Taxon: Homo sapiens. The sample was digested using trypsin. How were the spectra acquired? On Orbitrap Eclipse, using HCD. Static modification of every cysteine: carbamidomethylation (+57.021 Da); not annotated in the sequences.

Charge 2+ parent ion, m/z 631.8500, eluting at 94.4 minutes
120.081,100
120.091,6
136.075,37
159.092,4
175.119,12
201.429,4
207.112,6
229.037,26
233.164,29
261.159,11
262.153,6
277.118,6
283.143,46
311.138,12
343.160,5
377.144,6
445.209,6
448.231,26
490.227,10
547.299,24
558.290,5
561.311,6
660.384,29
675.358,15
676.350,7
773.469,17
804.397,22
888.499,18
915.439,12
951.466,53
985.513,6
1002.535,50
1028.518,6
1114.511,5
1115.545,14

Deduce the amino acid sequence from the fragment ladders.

The 2+ precursor at m/z 631.8500 corresponds to a neutral mass of 1261.685 Da.

Start at 19.018 (water plus a proton) and follow the y series from the C-terminus:
y1 175.119: +156.101 = R
y3 448.231: +273.112 = a gap, perhaps C(+57.02) + L/I, or S + W
y4 547.299: +99.068 = V
y5 660.384: +113.085 = L/I
y6 773.469: +113.085 = L/I
y7 888.499: +115.030 = D
y8 1002.535: +114.036 = N
The whole peptide (MH+) lies 260.16 above the last y ion, matching a gap, perhaps F + L/I

b ladder from the N-terminus, baseline proton = 1.007:
b2 261.159: +260.152 = a gap, perhaps F + L/I
b4 490.227: +229.068 = a gap, perhaps D + N

Together the steps give [260.152 Da]NDLLV[273.112 Da]R, with each open stretch written as its mass. Each L may be isoleucine.

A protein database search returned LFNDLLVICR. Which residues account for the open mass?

Gap 260.152 -> LF (260.152)
Gap 273.112 -> IC[+57.0215] (273.115)
Calculated mass 1261.685 Da; observed 1261.685 Da.

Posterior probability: 0.99
Assigned peaks: 120.081 is immonium F | 175.119 is y1 | 233.164 is a2 | 261.159 is b2 | 343.160 is int(NDL) | 377.144 is int(FND) | 448.231 is y3 | 490.227 is b4 | 547.299 is y4 | 660.384 is y5 | 773.469 is y6 | 888.499 is y7 | 985.513 is y8-NH3 | 1002.535 is y8